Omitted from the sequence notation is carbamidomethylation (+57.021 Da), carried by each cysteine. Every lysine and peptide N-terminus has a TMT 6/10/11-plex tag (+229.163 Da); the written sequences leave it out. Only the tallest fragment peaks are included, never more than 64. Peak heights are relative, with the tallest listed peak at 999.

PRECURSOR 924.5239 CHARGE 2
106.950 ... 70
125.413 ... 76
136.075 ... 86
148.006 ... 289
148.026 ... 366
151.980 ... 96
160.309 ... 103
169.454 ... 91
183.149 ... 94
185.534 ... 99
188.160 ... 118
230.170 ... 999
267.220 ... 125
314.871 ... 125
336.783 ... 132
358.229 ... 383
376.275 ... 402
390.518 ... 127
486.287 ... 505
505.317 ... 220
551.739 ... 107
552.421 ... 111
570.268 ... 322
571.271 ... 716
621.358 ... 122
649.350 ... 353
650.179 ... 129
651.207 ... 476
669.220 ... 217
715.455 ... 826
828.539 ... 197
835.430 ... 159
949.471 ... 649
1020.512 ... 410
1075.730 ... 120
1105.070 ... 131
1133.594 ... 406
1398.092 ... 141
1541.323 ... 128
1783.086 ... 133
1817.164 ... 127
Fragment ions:
136.075 → imm Y
230.170 → intact tag
358.229 → b1
376.275 → y1
486.287 → b2
505.317 → y2
621.358 → a3
649.350 → b3
715.455 → y4
828.539 → y5
835.430 → b4
949.471 → b5
1020.512 → b6
1133.594 → b7
Best candidate: QQYWNALPLEK
Confidence: secure, 99%
Elemental formula: C81[13C]8H136N18[15N]2O22
Monoisotopic mass: 1847.0347 Da
Mass error: -0.8 ppm
Explained intensity: 55%
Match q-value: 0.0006
Observed mass: 1847.033 Da

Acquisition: Cleaved with trypsin. The instrument used was Orbitrap Fusion Lumos.